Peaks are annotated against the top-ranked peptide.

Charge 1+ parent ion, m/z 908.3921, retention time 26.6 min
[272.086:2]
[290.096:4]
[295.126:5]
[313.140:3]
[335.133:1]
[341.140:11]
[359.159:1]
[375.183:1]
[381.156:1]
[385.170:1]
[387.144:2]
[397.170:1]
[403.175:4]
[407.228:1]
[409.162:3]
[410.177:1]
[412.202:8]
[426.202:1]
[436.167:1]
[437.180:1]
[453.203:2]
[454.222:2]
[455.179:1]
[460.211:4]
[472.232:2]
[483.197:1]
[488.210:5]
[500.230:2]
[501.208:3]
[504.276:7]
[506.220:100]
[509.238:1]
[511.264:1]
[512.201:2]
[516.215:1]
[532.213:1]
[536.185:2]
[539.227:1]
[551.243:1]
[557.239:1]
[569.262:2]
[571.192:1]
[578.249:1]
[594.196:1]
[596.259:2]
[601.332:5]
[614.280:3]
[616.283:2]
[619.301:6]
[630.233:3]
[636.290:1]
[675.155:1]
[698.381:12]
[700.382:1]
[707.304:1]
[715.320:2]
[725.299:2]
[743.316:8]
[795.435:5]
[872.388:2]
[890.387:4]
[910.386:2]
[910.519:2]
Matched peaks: y2 295.13; y4 409.16; y5 506.22; y6 619.30; b3 290.10; b4 403.18; b5 500.23; b7 614.28; b8 743.32; y5-H2O 488.21; b4-H2O 385.17; b7-H2O 596.26; b8-H2O 725.30; a4 375.18; a5 472.23; a8 715.32; parent-H2O 890.39; PGGE internal 341.14
Leading candidate: SSDLPGGEF, 99%
Modified residues: none; Chemical formula: C39H57N9O16; Theoretical neutral mass: 907.3923 Da; Mass error: -8.3 ppm; Explained intensity: 62%; Bond coverage: 5 of 8; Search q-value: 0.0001; Precursor neutral mass: 907.385 Da

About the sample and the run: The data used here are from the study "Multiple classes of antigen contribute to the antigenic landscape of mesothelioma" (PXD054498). Sample from Homo sapiens. Sample details: material: pleural effusion cells; clinical group: epithelioid malignant pleural mesothelioma; extract: HLA class I peptides (W6/32 immunoprecipitation). Protease treatment was omitted before the peptides were measured. These spectra were measured on Bruker Daltonics timsTOF series.